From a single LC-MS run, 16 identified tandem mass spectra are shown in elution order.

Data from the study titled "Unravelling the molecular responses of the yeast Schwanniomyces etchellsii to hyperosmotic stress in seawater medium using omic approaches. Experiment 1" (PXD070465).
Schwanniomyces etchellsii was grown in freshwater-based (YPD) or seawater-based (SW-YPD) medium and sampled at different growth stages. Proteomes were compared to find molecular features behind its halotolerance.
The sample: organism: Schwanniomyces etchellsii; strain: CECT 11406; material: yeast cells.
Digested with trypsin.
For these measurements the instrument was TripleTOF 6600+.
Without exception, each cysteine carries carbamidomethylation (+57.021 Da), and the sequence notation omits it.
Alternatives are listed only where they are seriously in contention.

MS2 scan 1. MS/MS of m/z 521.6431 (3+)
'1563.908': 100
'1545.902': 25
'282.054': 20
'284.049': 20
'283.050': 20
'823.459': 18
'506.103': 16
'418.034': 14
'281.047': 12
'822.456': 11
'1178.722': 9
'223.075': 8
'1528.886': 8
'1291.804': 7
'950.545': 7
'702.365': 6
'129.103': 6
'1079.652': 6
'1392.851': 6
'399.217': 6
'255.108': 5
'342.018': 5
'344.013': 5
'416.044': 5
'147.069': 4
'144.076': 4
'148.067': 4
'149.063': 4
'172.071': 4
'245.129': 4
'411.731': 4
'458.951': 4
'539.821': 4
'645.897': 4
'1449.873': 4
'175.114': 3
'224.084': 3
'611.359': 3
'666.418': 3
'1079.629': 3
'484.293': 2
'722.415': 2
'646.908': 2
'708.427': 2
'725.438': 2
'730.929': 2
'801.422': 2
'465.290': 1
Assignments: 144.076 is a2 | 172.071 is b2 | 245.129 is a3 | 255.108 is b3-H2O | 399.217 is y3 | 411.731 is y7^2 | 539.821 is y9^2 | 611.359 is y5 | 645.897 is y11^2 | 822.456 is y7 | 950.545 is y8
Peptide: NGTIVKKPNVIHSR (0.90)
Modified residues: none
Explained intensity: 13%
Cleavages seen: 7 of 13
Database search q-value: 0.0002
Order not fixed by the main ion series: N1-G2, I4-V5, P8-N9, V10-I11, H12-R14

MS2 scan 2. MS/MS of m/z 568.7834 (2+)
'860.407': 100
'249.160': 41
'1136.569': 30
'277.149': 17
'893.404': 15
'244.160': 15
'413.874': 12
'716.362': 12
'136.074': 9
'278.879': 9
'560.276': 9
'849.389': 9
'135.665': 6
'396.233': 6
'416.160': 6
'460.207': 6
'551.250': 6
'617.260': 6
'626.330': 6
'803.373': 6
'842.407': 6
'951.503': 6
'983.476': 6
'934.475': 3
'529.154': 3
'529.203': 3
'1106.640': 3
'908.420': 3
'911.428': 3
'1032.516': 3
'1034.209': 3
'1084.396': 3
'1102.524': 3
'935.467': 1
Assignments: 136.074 is imm. Y | 249.160 is a2 | 277.149 is b2 | 560.276 is y6 | 716.362 is y8 | 842.407 is y10-H2O | 860.407 is y10 | 893.404 is b10 | 1136.569 is precursor
Peptide: YLGSGVSGGDPK (0.90)
Modified residues: none
Explained intensity: 64%
Cleavages seen: 4 of 11
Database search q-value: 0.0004
Order not fixed by the main ion series: Y1-L2, G3-S4, G5-V6, S7-D10, P11-K12

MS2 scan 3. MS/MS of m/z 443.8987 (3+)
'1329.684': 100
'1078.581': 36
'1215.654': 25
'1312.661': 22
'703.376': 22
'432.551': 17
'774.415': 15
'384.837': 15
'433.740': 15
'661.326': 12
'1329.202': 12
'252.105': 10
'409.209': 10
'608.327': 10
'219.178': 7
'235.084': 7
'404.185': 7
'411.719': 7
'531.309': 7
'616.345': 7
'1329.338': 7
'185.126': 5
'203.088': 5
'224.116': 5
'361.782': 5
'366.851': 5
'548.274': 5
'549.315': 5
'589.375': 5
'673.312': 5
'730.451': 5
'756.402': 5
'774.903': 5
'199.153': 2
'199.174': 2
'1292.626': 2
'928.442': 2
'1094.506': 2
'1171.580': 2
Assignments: 224.116 is a2 | 235.084 is b2-NH3 | 252.105 is b2 | 549.315 is y4 | 608.327 is y9^2 | 661.326 is y5-NH3 | 928.442 is b7 | 1078.581 is y8 | 1215.654 is y9 | 1329.684 is precursor
Peptide: NHFRPEFLNR (0.90)
Modified residues: none
Explained intensity: 48%
Cleavages seen: 4 of 9
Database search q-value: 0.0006
Order not fixed by the main ion series: F3-E6, L8-R10

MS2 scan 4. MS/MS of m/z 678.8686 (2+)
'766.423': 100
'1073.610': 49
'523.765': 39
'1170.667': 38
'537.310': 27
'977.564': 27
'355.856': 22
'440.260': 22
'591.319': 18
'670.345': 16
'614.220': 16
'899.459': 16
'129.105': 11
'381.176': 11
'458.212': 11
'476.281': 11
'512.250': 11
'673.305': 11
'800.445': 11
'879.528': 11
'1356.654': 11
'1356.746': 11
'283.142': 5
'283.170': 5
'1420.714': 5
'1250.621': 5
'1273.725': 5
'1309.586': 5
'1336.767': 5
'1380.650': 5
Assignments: 381.176 is b4 | 440.260 is y4 | 537.310 is y10^2 | 591.319 is b6 | 670.345 is precursor-NH3^2 | 766.423 is y7 | 899.459 is b9-H2O | 1073.610 is y10 | 1170.667 is y11
Peptide: EGPPPIPTQPPAR (0.90)
Modified residues: none
Explained intensity: 55%
Cleavages seen: 5 of 12
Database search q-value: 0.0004
Order not fixed by the main ion series: E1-G2, P5-I6, P7-Q9, P10-R13

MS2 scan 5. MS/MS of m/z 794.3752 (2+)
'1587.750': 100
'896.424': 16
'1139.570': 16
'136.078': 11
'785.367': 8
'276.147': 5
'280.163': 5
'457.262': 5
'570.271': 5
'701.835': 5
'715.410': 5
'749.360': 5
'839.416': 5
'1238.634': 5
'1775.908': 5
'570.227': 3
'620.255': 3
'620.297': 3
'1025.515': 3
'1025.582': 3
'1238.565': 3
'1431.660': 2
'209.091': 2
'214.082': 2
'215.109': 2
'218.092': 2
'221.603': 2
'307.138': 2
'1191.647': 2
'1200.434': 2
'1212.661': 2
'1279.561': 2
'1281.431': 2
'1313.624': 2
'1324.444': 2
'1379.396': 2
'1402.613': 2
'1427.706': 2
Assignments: 136.078 is imm. Y | 570.271 is y9^2 | 749.360 is y6 | 785.367 is precursor-H2O^2 | 896.424 is y7 | 1139.570 is y9 | 1238.634 is y10 | 1587.750 is precursor
Peptide: GEYVDKFEYQGPR (0.90)
Modified residues: none
Explained intensity: 65%
Cleavages seen: 4 of 12
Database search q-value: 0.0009
Order not fixed by the main ion series: G1-Y3, D5-K6, E8-R13

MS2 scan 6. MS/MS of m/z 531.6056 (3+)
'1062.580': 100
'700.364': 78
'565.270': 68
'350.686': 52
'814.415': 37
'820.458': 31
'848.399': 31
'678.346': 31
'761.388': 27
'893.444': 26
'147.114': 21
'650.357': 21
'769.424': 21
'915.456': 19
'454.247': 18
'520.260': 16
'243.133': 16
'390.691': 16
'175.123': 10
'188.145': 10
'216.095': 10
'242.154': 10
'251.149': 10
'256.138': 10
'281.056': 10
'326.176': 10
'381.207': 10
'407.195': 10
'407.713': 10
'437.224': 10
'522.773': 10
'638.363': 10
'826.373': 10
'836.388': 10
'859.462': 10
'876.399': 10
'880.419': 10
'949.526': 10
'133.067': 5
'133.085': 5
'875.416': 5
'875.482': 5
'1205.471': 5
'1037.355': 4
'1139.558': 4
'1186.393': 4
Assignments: 243.133 is internal LE | 251.149 is b2 | 350.686 is y6^2 | 381.207 is b7-H2O^2 | 407.713 is y7^2 | 565.270 is b5 | 678.346 is b6 | 700.364 is y6 | 761.388 is b7-H2O | 814.415 is y7 | 893.444 is b8 | 915.456 is y8 | 1139.558 is y10-NH3
Peptide: HLADQLTNPADLER (0.90)
Modified residues: none
Explained intensity: 44%
Cleavages seen: 5 of 13
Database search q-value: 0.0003
Order not fixed by the main ion series: H1-L2, A3-Q5, P9-R14

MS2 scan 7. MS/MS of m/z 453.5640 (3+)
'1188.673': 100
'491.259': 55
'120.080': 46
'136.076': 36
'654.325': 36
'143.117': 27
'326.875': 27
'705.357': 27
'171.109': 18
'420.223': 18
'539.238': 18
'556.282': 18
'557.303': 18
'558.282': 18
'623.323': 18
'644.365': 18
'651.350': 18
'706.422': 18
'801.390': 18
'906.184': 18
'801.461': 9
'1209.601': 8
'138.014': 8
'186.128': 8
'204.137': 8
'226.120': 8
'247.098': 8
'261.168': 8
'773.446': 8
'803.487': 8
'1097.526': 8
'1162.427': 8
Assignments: 120.080 is imm. F | 136.076 is imm. Y | 420.223 is y3 | 491.259 is y4 | 558.282 is b5 | 654.325 is y5 | 705.357 is b6 | 801.390 is y6
Peptide: NKDSLFYALCK (0.90)
Modified residues: only the fixed ones
Explained intensity: 38%
Cleavages seen: 4 of 10
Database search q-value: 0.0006
Order not fixed by the main ion series: N1-L5, L9-K11

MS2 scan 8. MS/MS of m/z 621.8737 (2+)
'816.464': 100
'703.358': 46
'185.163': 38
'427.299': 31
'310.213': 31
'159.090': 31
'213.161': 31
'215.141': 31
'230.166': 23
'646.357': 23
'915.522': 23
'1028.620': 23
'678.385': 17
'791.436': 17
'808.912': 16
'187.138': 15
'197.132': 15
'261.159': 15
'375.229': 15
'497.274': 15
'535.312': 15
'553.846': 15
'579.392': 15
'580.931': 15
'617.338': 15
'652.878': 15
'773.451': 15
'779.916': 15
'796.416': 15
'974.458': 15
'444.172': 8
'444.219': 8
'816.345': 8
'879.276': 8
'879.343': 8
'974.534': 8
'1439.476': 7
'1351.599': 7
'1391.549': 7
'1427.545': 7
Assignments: 197.132 is b2-H2O | 215.141 is b2 | 261.159 is y2 | 310.213 is b3-H2O | 427.299 is b4 | 579.392 is b6-H2O | 646.357 is y6 | 816.464 is y8 | 915.522 is y9 | 1028.620 is y10
Peptide: LTLVLGGLTNNK (0.90)
Modified residues: none
Explained intensity: 39%
Cleavages seen: 5 of 11
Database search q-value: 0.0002
Order not fixed by the main ion series: L1-T2, L5-G6, G7-N10, N11-K12

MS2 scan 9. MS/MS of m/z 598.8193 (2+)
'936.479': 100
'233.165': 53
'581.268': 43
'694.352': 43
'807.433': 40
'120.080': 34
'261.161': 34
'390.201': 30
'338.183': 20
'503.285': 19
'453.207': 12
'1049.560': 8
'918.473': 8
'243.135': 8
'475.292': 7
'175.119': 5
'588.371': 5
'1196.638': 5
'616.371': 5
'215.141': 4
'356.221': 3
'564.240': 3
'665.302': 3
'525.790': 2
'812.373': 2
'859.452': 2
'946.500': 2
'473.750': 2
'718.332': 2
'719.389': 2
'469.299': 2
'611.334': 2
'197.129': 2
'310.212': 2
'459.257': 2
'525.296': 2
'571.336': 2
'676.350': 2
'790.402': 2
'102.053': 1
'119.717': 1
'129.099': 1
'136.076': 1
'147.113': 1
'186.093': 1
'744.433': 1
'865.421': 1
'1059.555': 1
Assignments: 102.053 is imm. E | 120.080 is imm. F | 136.076 is imm. Y | 175.119 is y1 | 215.141 is internal LE-CO | 233.165 is a2 | 243.135 is internal LE | 261.161 is b2 | 338.183 is y2 | 390.201 is b3 | 453.207 is y3 | 469.299 is internal LELI | 475.292 is a4 | 503.285 is b4 | 564.240 is y4-NH3 | 581.268 is y4 | 588.371 is a5 | 616.371 is b5 | 676.350 is y5-H2O | 694.352 is y5 | 744.433 is b6 | 790.402 is y6-NH3 | 807.433 is y6 | 859.452 is b7 | 918.473 is y7-H2O | 936.479 is y7 | 1049.560 is y8 | 1196.638 is precursor
Peptide: FLELIQDYR (0.99)
Modified residues: none
Explained intensity: 93%
Cleavages seen: 8 of 8
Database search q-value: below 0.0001
Order not fixed by the main ion series: none

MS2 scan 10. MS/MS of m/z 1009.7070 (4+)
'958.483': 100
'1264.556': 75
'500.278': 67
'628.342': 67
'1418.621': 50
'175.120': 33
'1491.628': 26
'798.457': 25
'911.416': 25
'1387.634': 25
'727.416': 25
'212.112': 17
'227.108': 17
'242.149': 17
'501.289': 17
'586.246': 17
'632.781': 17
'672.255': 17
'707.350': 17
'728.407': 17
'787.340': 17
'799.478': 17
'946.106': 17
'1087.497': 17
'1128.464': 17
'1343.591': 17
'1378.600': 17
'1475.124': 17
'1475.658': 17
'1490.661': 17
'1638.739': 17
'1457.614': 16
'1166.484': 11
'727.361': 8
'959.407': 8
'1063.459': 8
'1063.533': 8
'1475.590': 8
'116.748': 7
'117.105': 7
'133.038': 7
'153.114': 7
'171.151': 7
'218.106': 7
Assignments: 175.120 is y1 | 242.149 is b2 | 500.278 is y4 | 628.342 is y5 | 632.781 is b11^2 | 707.350 is b6 | 727.416 is y6 | 798.457 is y7 | 911.416 is b16^2 | 958.483 is y8 | 1264.556 is b11 | 1343.591 is b12-H2O | 1418.621 is b24^2 | 1475.124 is b25^2 | 1490.661 is b13
Peptide: LQEQHAGEQQDPEFAINQHEFEDDIECAVQPVER (0.90)
Modified residues: only the fixed ones
Explained intensity: 59%
Cleavages seen: 13 of 33
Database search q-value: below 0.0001
Order not fixed by the main ion series: L1-Q2, E3-A6, G7-D11, P12-E13, F14-I16, N17-D24, P31-E33

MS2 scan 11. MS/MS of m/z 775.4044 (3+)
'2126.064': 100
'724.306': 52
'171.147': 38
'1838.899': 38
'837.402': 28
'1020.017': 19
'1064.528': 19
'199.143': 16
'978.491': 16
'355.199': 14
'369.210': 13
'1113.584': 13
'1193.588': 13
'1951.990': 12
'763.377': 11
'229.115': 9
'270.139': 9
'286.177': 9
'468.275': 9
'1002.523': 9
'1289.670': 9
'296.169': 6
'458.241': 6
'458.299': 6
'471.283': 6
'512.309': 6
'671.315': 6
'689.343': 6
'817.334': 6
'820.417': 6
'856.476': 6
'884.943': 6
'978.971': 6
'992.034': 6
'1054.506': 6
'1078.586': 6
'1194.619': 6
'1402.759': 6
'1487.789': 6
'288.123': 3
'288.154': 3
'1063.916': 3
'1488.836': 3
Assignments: 171.147 is a2 | 199.143 is b2 | 286.177 is b3 | 288.154 is internal SSL | 355.199 is b4-H2O | 468.275 is b5-H2O | 724.306 is y5 | 763.377 is y12^2 | 837.402 is y6 | 856.476 is b9 | 1002.523 is b18-NH3^2 | 1020.017 is y17^2 | 1078.586 is y8 | 1113.584 is b11-H2O | 1193.588 is y9 | 1487.789 is b14 | 1838.899 is y15 | 1951.990 is y16 | 2126.064 is y18
Peptide: VVSSLAELGQFDKILPYCER (0.99)
Modified residues: only the fixed ones
Explained intensity: 69%
Cleavages seen: 10 of 19
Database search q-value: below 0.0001
Order not fixed by the main ion series: A6-L8, Q10-F11, K13-I14, P16-R20

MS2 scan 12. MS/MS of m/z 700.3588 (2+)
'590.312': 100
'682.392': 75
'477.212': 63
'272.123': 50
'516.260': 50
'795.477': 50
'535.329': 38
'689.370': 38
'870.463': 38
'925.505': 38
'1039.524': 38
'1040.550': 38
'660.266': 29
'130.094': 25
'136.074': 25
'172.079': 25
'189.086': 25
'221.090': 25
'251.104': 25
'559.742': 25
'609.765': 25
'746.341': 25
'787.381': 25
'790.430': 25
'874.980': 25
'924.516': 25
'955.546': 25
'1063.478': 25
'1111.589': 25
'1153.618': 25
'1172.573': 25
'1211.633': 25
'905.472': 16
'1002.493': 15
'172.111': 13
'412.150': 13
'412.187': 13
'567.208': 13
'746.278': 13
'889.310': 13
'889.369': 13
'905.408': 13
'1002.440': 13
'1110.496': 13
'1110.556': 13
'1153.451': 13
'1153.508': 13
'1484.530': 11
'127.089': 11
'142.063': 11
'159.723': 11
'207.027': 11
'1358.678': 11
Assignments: 189.086 is b2 | 272.123 is b3-H2O | 535.329 is y5 | 682.392 is y6 | 795.477 is y7 | 924.516 is y8 | 1211.633 is y11
Peptide: TSTADELFGFIAK (0.90)
Modified residues: none
Explained intensity: 21%
Cleavages seen: 5 of 12
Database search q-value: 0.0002
Order not fixed by the main ion series: T1-S2, T3-D5, G9-K13

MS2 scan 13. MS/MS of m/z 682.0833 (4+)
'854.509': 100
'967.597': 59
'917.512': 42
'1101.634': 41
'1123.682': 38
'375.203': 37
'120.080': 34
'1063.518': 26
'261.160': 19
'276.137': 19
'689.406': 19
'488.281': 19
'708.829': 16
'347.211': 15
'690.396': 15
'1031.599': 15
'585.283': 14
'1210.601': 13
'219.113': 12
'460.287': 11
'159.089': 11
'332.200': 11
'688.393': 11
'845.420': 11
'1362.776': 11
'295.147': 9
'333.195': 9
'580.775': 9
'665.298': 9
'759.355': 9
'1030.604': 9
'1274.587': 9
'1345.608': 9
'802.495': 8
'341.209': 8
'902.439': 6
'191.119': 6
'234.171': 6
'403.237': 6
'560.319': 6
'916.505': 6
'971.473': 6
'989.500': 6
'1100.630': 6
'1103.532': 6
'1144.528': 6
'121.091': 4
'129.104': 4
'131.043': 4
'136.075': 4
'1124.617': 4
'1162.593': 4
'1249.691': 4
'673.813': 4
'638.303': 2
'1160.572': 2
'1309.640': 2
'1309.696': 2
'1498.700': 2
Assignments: 120.080 is imm. F | 159.089 is imm. W | 375.203 is internal GFLG | 580.775 is y11^2 | 585.283 is y5 | 708.829 is y14^2 | 845.420 is y7 | 902.439 is y8 | 971.473 is y9-H2O | 1063.518 is b8 | 1103.532 is y10 | 1210.601 is b9 | 1274.587 is y12 | 1309.640 is b10 | 1345.608 is y13 | 1498.700 is y15-NH3
Peptide: WFDKPLEFFVAANGNSGFLGEHSR (0.90)
Modified residues: none
Explained intensity: 26%
Cleavages seen: 10 of 23
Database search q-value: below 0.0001
Order not fixed by the main ion series: W1-F8, N15-S16, F18-L19, G20-R24

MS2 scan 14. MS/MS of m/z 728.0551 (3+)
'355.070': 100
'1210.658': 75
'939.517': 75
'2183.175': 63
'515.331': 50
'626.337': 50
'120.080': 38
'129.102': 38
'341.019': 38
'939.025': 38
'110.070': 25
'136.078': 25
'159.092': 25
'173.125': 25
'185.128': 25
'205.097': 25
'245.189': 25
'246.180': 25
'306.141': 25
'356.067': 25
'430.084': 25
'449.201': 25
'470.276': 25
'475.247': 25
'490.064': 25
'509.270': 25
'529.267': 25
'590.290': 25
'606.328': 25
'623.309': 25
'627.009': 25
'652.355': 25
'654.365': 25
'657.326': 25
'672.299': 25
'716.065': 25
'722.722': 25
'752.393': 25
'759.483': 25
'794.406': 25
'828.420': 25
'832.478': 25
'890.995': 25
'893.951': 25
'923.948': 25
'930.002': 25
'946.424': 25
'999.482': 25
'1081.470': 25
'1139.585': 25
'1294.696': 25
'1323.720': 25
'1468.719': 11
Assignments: 110.070 is imm. H | 120.080 is imm. F | 205.097 is b2 | 306.141 is b3 | 515.331 is y5 | 930.002 is y17-H2O^2 | 939.025 is y17^2 | 939.517 is y9 | 999.482 is b9-H2O | 1294.696 is y12
Peptide: FGTPEDLKELIDTAHGLGIR (0.90)
Modified residues: none
Explained intensity: 22%
Cleavages seen: 5 of 19
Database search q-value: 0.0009
Order not fixed by the main ion series: F1-G2, P4-K8, E9-I11, D12-H15, G16-R20

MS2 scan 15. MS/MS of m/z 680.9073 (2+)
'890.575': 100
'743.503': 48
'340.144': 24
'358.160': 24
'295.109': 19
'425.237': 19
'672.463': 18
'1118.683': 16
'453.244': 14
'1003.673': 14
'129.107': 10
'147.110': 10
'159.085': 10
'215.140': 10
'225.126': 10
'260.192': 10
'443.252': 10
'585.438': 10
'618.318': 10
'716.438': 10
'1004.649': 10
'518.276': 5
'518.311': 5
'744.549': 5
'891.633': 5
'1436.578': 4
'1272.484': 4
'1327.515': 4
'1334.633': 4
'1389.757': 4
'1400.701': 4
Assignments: 147.110 is y1 | 215.140 is a2 | 225.126 is b2-H2O | 260.192 is y2 | 340.144 is b3-H2O | 358.160 is b3 | 585.438 is y5 | 618.318 is b5 | 672.463 is y6 | 743.503 is y7 | 890.575 is y8 | 1003.673 is y9 | 1118.683 is y10
Peptide: ELDIFASLVLIK (0.99)
Modified residues: none
Explained intensity: 68%
Cleavages seen: 8 of 11
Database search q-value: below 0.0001
Order not fixed by the main ion series: E1-L2, L8-L10

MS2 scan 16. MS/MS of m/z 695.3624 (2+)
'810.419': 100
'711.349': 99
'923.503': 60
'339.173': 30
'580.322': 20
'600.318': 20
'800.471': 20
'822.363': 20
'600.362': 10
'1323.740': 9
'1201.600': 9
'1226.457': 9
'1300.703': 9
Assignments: 339.173 is b3 | 711.349 is y5 | 810.419 is y6 | 923.503 is y7
Peptide: [Gln->pyro-Glu]-QVQQLVYMLER (0.90)
Modified residues: cyclisation to pyroglutamate on the N-terminus
Explained intensity: 70%
Cleavages seen: 4 of 10
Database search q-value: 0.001
Order not fixed by the main ion series: Q1-Q3, Y7-R11